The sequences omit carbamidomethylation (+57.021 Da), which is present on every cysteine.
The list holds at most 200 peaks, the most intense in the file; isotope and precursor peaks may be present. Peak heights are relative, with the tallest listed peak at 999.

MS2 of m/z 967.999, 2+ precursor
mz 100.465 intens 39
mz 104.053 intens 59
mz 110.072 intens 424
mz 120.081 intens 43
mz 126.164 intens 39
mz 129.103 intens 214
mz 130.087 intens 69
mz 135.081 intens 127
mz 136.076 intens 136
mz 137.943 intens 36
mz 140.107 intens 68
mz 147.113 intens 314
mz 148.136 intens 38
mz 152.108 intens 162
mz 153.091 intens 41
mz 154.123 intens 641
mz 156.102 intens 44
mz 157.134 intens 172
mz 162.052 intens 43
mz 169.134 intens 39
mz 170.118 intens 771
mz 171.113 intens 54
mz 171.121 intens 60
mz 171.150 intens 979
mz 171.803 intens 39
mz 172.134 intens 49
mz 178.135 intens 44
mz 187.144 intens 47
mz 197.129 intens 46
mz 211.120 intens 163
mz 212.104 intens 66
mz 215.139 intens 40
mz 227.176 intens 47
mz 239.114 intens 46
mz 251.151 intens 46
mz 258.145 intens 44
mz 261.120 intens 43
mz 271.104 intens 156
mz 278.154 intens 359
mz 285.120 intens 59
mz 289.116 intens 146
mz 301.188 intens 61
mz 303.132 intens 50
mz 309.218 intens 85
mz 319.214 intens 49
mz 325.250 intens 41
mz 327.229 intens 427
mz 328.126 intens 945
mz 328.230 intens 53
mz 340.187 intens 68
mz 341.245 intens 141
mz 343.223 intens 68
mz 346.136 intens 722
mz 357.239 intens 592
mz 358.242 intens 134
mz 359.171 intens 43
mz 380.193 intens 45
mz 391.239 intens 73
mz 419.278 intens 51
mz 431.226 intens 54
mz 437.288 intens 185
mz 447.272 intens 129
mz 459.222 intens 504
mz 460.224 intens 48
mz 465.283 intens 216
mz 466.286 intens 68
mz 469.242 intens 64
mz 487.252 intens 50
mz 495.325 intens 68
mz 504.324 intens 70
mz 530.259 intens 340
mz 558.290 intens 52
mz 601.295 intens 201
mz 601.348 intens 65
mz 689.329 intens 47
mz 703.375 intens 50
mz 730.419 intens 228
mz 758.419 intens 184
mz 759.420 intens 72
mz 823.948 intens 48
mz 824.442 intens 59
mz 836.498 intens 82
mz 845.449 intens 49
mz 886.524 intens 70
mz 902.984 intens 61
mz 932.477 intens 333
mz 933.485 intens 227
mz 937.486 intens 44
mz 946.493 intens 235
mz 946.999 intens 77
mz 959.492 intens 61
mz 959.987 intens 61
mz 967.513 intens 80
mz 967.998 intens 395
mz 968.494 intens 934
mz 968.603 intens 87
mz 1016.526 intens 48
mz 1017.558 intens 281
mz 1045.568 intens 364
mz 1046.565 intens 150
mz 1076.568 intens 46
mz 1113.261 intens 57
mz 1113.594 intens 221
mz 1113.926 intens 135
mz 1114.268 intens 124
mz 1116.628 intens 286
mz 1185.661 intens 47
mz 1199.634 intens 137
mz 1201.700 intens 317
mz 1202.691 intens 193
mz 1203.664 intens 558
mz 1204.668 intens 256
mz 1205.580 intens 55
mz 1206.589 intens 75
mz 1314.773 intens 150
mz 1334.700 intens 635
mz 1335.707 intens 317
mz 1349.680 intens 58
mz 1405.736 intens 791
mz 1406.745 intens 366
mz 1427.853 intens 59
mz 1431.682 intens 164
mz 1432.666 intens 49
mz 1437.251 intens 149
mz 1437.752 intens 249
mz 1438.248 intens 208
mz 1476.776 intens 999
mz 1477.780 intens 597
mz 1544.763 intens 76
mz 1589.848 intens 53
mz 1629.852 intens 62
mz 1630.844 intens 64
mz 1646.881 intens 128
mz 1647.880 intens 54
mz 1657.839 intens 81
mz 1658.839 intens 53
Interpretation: [Carbamyl]-SGTGIAAMSVMRPELIMK
Conf.: high, 90%
Competing matches: none
Modified residues: carbamylation on the N-terminus | Chemical formula: C81H143N23O25S3 | Cleavages seen: 15 of 17 | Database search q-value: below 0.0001 | From protein: V-type proton ATPase 16 kDa proteolipid subunit c (Atp6v0c, P63082) | Position in protein: 37-54 | Species: Mus musculus | Observed mass: 1933.983 Da
Marked peaks: 104.053 = M immonium, 129.103 = y1-H2O, 130.087 = y1-NH3, 147.113 = y1, 171.113 = internal GI, 227.176 = internal LI, 261.120 = a3, 271.104 = b3-H2O, 278.154 = y2, 289.116 = b3, 328.126 = b4-H2O, 340.187 = internal PEL, 346.136 = b4, 391.239 = y3, 431.226 = a5, 459.222 = b5, 460.224 = b5 iso1, 504.324 = y4, 530.259 = b6, 601.295 = b7, 703.375 = y12 2+, 730.419 = y6, 823.948 = y15 2+, 886.524 = y7, 902.984 = y17 2+, 959.492 = precursor-NH3 2+, 959.987 = precursor-NH3 2+ iso1, 967.998 = precursor 2+, 1017.558 = y8, 1116.628 = y9, 1185.661 = y10-H2O, 1203.664 = y10, 1204.668 = y10 iso1, 1205.580 = b12, 1206.589 = b12 iso1, 1334.700 = y11, 1335.707 = y11 iso1, 1405.736 = y12, 1406.745 = y12 iso1, 1431.682 = b14, 1476.776 = y13, 1477.780 = y13 iso1, 1544.763 = b15, 1589.848 = y14, 1629.852 = y15-NH3, 1630.844 = y15-NH3 iso1, 1646.881 = y15, 1647.880 = y15 iso1, 1657.839 = b16, 1658.839 = b16 iso1

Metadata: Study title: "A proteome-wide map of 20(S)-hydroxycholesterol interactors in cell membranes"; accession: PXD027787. Sample origin: Mus musculus. Conditions of this sample: strain: NIH3T3; material: cell lysate; extract: biotinylated 20(S)-hydroxycholesterol probe pulldown. Enzyme: trypsin. For these spectra the fragmentation method was HCD.